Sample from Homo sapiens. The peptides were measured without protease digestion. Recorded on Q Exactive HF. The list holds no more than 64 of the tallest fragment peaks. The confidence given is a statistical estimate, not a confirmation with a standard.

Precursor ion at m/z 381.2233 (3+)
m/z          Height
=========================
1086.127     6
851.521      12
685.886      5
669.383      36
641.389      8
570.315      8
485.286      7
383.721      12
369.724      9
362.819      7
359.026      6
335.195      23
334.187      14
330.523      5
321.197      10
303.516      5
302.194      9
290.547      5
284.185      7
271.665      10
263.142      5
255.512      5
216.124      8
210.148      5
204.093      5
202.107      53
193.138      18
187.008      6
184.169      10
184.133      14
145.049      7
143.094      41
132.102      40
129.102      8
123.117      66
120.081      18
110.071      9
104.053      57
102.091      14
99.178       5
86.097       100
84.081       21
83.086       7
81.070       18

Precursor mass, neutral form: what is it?
The calculation (m/z − 1.00728) × 3 returns 1140.648 Da.

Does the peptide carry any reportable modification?
No, there is none to report.

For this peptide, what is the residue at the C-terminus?
Leucine or isoleucine, written L/I.

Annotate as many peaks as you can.
132.102 y1 +L, 263.142 y2 +M, 570.315 b4, 669.383 b5 +V, 335.195 b5^2+, 383.721 b6^2+ +P, 641.389 a5, 86.097 imm. L/I, 104.053 imm. M, 110.071 imm. H

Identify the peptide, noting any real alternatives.
HRIYVPLML
Match probability: 99%

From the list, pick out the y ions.
y1 and y2.

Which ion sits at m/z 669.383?
Peak m/z 669.383 -> b5: the first 5 residues (HRIYV), charge 1+.

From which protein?
Monoacylglycerol lipase ABHD2 (ABHD2, P08910), residues 331 to 339.

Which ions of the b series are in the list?
b4, b5 and b6.